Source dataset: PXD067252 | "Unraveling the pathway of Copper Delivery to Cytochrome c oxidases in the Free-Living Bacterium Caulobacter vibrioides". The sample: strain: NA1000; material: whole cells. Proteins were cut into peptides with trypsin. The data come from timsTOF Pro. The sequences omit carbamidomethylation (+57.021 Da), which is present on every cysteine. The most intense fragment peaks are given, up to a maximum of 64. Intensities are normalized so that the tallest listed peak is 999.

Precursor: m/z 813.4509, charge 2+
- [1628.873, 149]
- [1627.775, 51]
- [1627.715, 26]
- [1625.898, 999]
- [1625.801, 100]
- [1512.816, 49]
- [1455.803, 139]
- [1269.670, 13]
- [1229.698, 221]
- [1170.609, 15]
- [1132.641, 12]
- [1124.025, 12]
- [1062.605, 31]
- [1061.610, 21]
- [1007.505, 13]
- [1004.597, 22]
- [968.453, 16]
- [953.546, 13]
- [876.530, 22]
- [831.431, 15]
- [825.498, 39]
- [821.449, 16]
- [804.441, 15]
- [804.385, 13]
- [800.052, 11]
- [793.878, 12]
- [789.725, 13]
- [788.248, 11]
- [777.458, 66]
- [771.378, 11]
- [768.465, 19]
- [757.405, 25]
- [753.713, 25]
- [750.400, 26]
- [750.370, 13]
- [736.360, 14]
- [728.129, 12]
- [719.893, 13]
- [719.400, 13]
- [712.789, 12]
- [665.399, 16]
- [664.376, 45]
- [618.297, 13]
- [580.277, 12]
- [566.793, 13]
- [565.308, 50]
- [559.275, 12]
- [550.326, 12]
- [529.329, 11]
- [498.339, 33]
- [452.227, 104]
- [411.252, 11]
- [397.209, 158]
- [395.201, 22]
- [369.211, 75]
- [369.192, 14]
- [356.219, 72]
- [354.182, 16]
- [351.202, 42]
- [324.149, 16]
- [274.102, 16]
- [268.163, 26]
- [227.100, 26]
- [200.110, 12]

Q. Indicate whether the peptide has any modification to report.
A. No.

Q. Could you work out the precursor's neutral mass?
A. By the relation M = (m/z − 1.00728) × 2, M is 1624.887 Da.

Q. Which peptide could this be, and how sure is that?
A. LGPEPAGQVLVIGYGR (99%)

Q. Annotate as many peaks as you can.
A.
* 268.163 = b3
* 369.211 = a4
* 395.201 = y3
* 397.209 = b4
* 452.227 = y4
* 565.308 = b6
* 664.376 = y6
* 719.400 = y14-H2O 2+
* 719.893 = y14-NH3 2+
* 750.370 = b8
* 777.458 = y7
* 804.441 = precursor-H2O 2+
* 831.431 = b9-H2O
* 876.530 = y8
* 1004.597 = y9
* 1061.610 = b11
* 1132.641 = y11
* 1229.698 = y12
* 1455.803 = y14
* 1512.816 = y15
* 1625.898 = precursor
Likely co-fragmented peptide: ILEVGCGAGGNVPLLR/2 at m/z 812.95, with b3 356.219, y4 498.339, y8 825.498, y10 953.546, y12 1170.609, y13 1269.670